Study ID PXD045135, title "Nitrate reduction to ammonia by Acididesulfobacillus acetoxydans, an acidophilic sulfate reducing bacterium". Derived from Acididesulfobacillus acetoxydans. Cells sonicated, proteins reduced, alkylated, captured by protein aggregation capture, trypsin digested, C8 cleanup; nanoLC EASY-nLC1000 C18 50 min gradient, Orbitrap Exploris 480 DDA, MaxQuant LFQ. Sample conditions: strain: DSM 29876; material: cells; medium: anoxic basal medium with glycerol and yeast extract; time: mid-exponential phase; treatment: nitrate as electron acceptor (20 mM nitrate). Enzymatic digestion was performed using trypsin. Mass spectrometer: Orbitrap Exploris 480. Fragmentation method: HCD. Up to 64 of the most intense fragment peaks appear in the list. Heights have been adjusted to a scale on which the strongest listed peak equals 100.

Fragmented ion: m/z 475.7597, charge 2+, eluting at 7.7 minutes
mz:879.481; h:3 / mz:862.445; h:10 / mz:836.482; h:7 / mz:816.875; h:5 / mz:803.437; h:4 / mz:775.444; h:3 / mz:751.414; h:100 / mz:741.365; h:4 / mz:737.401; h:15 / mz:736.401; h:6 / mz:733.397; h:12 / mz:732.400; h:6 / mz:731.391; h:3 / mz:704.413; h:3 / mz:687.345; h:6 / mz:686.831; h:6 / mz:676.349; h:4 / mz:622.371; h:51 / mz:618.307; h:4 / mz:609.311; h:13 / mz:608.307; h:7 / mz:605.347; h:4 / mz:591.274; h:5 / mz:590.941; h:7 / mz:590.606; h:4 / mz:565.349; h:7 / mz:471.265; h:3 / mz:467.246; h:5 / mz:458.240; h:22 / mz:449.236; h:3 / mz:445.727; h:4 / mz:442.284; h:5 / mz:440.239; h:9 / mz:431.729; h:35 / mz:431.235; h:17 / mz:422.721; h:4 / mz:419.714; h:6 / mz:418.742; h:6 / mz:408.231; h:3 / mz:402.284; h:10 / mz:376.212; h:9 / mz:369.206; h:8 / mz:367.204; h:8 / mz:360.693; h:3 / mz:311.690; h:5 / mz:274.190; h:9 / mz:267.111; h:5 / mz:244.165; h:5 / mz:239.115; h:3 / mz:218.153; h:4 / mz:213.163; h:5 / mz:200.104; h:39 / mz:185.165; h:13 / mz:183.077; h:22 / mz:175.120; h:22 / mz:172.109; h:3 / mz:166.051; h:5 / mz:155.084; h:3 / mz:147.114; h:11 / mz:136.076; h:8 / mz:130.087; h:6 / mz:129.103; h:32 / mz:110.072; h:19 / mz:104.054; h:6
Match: AQEGYKVR
Reliability: firm, 99%
Molecular formula: C41H67N13O13
Theoretical neutral mass: 949.4981 Da
Mass error: +7.1 ppm
Explained intensity: 57%
Bond coverage: 7 of 7
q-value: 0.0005
Protein: proline dehydrogenase (DEACI_1913, A0A8S0W7X8)
Taxon: Acididesulfobacillus acetoxydans
Observed mass: 949.505 Da
Residues whose order the peaks leave open: none
Peak labels: 175.12 (y1), 274.19 (y2), 402.28 (y3), 565.35 (y4), 622.37 (y5), 311.69 (y5^2), 751.41 (y6), 376.21 (y6^2), 879.48 (y7), 440.24 (y7^2), 200.10 (b2), 605.35 (y5-17), 733.40 (y6-18), 367.20 (y6-18^2), 862.45 (y7-17), 431.24 (y7-18^2), 431.73 (y7-17^2), 183.08 (b2-17), 172.11 (a2), 467.25 (precursor-17^2), 136.08 (immonium Y)